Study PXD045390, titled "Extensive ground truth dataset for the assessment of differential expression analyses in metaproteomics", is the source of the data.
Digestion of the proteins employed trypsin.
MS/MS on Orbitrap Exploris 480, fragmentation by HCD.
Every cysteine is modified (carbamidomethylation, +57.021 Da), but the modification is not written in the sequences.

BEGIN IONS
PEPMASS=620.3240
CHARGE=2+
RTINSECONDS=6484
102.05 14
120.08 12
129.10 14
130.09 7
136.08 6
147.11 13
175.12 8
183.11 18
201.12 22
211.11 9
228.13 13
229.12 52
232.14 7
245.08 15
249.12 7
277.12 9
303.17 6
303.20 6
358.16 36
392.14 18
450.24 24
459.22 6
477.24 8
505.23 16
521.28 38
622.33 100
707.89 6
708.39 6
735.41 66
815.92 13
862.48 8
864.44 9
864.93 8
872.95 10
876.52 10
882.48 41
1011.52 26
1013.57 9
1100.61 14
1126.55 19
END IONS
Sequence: LDEFLTAFAGR
Assignment confidence: very high
Alternative assignments: none in contention
Molecular formula: C57H86N14O17; Mass error: +3.2 ppm; Source protein: Inositol monophosphate family protein (RL0900, Q1MKV7); Position in protein: 256-266; Organism: Rhizobium johnstonii
Assigned peaks:
102.05	E immonium
120.08	F immonium
175.12	y1
201.12	a2
211.11	b2-H2O
229.12	b2
232.14	y2
245.08	int DE
249.12	int EF-CO
277.12	int EF
303.17	y3
358.16	b3
392.14	int DEF
450.24	y4
477.24	a4
505.23	b4
521.28	y5
622.33	y6
735.41	y7
882.48	y8
1011.52	y9
1126.55	y10
Likely also present: INSENSLSHFEALLGVK (3+), giving y1 147.11, b2 228.13, y3 303.20, y8 876.52, y9 1013.57, y10 1100.61